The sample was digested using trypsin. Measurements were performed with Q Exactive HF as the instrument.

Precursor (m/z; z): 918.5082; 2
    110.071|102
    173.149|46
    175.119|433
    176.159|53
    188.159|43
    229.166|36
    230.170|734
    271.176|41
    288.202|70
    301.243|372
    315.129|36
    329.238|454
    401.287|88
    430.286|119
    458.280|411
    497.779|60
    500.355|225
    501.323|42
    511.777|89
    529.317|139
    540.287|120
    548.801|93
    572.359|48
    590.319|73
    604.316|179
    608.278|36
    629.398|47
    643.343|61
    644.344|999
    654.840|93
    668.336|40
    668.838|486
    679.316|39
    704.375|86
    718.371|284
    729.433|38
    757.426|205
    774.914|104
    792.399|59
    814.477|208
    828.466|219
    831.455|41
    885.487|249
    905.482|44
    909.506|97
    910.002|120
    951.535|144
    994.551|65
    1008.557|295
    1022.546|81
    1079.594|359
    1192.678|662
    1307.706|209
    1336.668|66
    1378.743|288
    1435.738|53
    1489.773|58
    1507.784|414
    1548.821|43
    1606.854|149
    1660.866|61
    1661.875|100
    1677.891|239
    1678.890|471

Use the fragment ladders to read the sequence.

With m/z 918.5082 and charge 2+, the precursor has a neutral mass of 1835.002 Da.

The y ions, taken from the C-terminus, build up from water plus a proton (19.018):
y1 175.119: +156.101 = R
y2 288.202: +113.083 = L/I
y3 401.287: +113.085 = L/I
y4 500.355: +99.068 = V
y5 629.398: +129.043 = E
y7 814.477: +185.079 = a gap that could be A + N, or G + Q
y8 951.535: +137.058 = H
y9 1008.557: +57.022 = G
y10 1079.594: +71.037 = A
y11 1192.678: +113.084 = L/I
y12 1307.706: +115.028 = D
y13 1378.743: +71.037 = A
y14 1507.784: +129.041 = E
From the last y ion up to MH+: 328.23 = V with the terminal +229.16

Stepping through the b ions from the N-terminus, beginning from a proton (1.007):
b1 329.238: +328.231 = V with the terminal +229.16
b2 458.280: +129.042 = E
b3 529.317: +71.037 = A
b4 644.344: +115.027 = D
b5 757.426: +113.082 = L/I
b6 828.466: +71.040 = A
b7 885.487: +57.021 = G
b8 1022.546: +137.059 = H
b ion 1336.668: +314.122 = a gap that could be Q + W
b ion 1435.738: +99.070 = V
b ion 1548.821: +113.083 = L/I
End of the b ladder to MH+ - H2O: 269.18 = a gap that could be L/I + R

That gives [+229.1629]-VEADLAGH<gap 185.079>EVLLR; these steps do not settle the rest. Each L may be isoleucine.

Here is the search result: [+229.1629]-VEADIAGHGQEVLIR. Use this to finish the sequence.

GQ weighs 185.080, for the gap of 185.079.
Whole peptide: calculated 1835.010 Da, measured 1835.002.

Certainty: 99%
Annotated peaks: y1 = 175.119, y2 = 288.202, y3 = 401.287, y4 = 500.355, y5 = 629.398, y7 = 814.477, y8 = 951.535, y9 = 1008.557, y10 = 1079.594, y11 = 1192.678, y12 = 1307.706, y13 = 1378.743, y14 = 1507.784, b1 = 329.238, b2 = 458.280, b3 = 529.317, b4 = 644.344, b5 = 757.426, b6 = 828.466, b7 = 885.487, b8 = 1022.546, b8^2+ = 511.777, b9^2+ = 540.287, b10^2+ = 604.316, b11 = 1336.668, b11^2+ = 668.838, b12 = 1435.738, b12^2+ = 718.371, b13 = 1548.821, b13^2+ = 774.914, b14^2+ = 831.455, y2-NH3 = 271.176, y14-H2O = 1489.773, a1 = 301.243, a2 = 430.286, a3 = 501.323, a5 = 729.433, a8 = 994.551, precursor-H2O^2+ = 909.506, precursor-NH3^2+ = 910.002, internal GQE = 315.129, Imm-H = 110.071, cleaved tag = 230.170